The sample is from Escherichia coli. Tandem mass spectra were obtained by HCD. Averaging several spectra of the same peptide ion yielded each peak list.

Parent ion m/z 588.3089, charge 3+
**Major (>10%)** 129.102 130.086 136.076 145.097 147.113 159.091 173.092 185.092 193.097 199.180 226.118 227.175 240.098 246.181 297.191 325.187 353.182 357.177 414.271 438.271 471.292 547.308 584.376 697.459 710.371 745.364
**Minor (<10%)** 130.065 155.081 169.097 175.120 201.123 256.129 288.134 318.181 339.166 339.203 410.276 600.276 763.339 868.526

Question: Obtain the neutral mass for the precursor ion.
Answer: Take the m/z, subtract 1.00728, multiply what remains by 3, and you get 1761.905 Da.

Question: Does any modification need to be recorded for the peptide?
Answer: No, none to report.

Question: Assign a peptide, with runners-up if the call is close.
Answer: TATTWGYNGNLLGPAVK
Confidence: 0.99
Other contenders: nothing close

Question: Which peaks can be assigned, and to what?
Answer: 147.113 = y1+; 246.181 = y2+; 414.271 = y4+; 471.292 = y5+; 584.376 = y6+; 697.459 = y7+; 868.526 = y9+; 173.092 = b2+; 129.102 = y1-H2O+; 130.086 = y1-NH3+; 155.081 = b2-H2O+; 256.129 = b3-H2O+; 357.177 = b4-H2O+; 600.276 = b6-H2O+; 763.339 = b7-H2O+; 145.097 = a2+; 169.097 = internal-PA; 199.180 = internal-LL-CO; 226.118 = internal-GPA; 227.175 = internal-LL; 288.134 = internal-TW; 325.187 = internal-GPAV; 339.203 = internal-LGPA; 136.076 = imm(Y); 159.091 = imm(W)

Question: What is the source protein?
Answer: Multicopper oxidase CueO (cueO, P36649), residues 63 to 79.

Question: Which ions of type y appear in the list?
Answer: y1, y2, y4, y5, y6, y7 and y9.

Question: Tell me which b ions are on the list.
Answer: b2.

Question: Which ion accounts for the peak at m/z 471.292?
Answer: The ion y5+ gives the peak at m/z 471.292; it corresponds to the last 5 residues (GPAVK), charge 1+.